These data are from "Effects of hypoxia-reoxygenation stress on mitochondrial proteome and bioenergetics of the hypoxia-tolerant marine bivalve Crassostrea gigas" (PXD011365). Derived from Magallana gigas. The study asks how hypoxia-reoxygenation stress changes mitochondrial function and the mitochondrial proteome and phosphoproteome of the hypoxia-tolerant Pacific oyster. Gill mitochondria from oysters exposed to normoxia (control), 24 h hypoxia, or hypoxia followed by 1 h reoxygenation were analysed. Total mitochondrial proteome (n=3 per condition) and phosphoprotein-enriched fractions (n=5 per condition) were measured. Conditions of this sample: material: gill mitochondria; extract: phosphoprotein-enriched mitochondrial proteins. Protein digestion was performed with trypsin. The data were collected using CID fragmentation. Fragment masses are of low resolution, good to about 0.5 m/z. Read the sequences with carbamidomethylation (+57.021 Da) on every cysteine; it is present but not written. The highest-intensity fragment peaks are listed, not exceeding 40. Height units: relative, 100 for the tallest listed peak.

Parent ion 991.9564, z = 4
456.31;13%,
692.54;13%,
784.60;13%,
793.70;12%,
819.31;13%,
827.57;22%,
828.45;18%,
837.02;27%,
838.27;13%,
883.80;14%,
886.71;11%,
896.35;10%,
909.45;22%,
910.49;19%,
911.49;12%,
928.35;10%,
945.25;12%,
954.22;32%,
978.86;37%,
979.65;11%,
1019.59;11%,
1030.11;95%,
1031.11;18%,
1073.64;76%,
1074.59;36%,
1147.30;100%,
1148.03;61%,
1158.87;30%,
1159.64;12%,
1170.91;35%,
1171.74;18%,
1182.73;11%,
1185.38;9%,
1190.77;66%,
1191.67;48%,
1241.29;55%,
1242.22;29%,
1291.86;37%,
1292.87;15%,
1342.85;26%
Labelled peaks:
- 456.31: b_4
- 692.54: b_12++
- 793.70: b_14++
- 837.02: b_15++ or y_14++
- 886.71: y_15++
- 909.45: y_8
- 928.35: y_25+++
- 954.22: b_17++
- 1019.59: b_27+++
- 1030.11: y_18++
- 1073.64: y_19++
- 1147.30: y_20++ or b_21++
- 1170.91: y_31+++
- 1190.77: y_21++
- 1241.29: y_22++
- 1291.86: y_23++
Match: VDKIPEQDEEVTTTSFSGETVEADRYEPDYTSQAK 90%
Modifications: none; Elemental formula: C169H258N42O68; Intensity explained: 55%; Bond coverage: 9 of 34; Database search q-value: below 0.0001